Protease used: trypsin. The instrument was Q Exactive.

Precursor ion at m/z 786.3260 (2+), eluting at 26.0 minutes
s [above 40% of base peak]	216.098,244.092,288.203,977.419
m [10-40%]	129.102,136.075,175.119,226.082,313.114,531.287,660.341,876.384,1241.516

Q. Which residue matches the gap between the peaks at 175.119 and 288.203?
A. The gap equals 113.084 and corresponds to leucine or isoleucine (L/I), which has a residue mass of 113.084.

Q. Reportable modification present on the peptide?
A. No modification to report.

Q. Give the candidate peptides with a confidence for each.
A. NESTYTDDDQDIR
Est. probability: 99%

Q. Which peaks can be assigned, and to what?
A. Imm-Y = 136.075, y1+ = 175.119, a2+ = 216.098, b2-H2O+ = 226.082, b2+ = 244.092, y2+ = 288.203, b3-H2O+ = 313.114, y4+ = 531.287, y8+ = 977.419, y10+ = 1241.516

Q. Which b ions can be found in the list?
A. b2.